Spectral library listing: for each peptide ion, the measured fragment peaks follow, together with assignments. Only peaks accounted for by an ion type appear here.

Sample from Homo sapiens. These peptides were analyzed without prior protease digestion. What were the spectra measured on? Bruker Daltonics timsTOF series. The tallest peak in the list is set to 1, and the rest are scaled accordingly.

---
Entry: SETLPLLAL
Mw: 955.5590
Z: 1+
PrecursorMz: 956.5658
mz: [316.219, 318.123, 324.224, 395.260, 413.195, 425.268, 429.298, 431.211, 437.306, 500.267, 510.252, 526.354, 528.259, 613.345, 623.336, 639.434, 641.344, 726.436, 736.414, 754.432, 797.468, 807.454, 825.469]
intensity: [0.037, 0.166, 0.249, 0.300, 0.185, 0.084, 0.034, 0.079, 0.036, 0.044, 0.155, 1.000, 0.200, 0.149, 0.431, 0.126, 0.369, 0.126, 0.395, 0.250, 0.059, 0.257, 0.109]
ann: ["y3+", "b3+", "internal-LPL", "internal-PLLA", "b4-H2O+", "internal-TLPL", "y4+", "b4+", "internal-LPLL", "a5+", "b5-H2O+", "y5+", "b5+", "a6+", "b6-H2O+", "y6+", "b6+", "a7+", "b7-H2O+", "b7+", "a8+", "b8-H2O+", "b8+"]
Confidence in the match: confident, 99%

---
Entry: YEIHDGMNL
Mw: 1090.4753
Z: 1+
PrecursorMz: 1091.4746
mz: [253.087, 293.109, 366.178, 441.150, 515.262, 543.244, 640.265, 658.284, 668.286, 669.264, 686.285, 715.302, 782.341, 799.372, 818.342, 846.341, 928.426, 932.397, 943.358, 960.371, 1073.467, 1074.459]
intensity: [0.052, 0.050, 0.049, 0.043, 0.115, 0.327, 0.123, 0.399, 0.037, 0.143, 1.000, 0.395, 0.052, 0.415, 0.049, 0.354, 0.049, 0.065, 0.059, 0.478, 0.075, 0.531]
ann: ["internal-HD", "b2+", "internal-IHD", "internal-HDGM", "a4+", "b4+", "b5-H2O+", "b5+", "y6-H2O+", "y6-NH3+", "y6+", "b6+", "y7-NH3+", "y7+", "a7+", "b7+", "y8+", "a8+", "b8-NH3+", "b8+", "precursor-H2O+", "precursor-NH3+"]
Confidence in the match: confident, 99%

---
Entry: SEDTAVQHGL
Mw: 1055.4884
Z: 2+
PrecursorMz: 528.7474
mz: [217.079, 326.178, 332.103, 365.186, 411.706, 415.143, 436.224, 437.210, 454.234, 486.179, 504.195, 553.301, 603.254, 607.318, 624.340, 725.390, 822.403, 823.391, 840.414, 925.388, 951.446, 969.455]
intensity: [0.053, 0.167, 0.045, 0.027, 0.020, 0.042, 0.054, 0.096, 0.123, 0.059, 0.041, 0.310, 0.035, 0.028, 0.503, 0.390, 0.078, 0.161, 1.000, 0.025, 0.050, 0.067]
ann: ["b2+", "y3+", "b3+", "internal-VQH", "y8-H2O++", "b4-H2O+", "y4-H2O+", "y4-NH3+", "y4+", "b5-H2O+", "b5+", "y5+", "b6+", "y6-NH3+", "y6+", "y7+", "y8-H2O+", "y8-NH3+", "y8+", "b9+", "y9-H2O+", "y9+"]
Confidence in the match: confident, 99%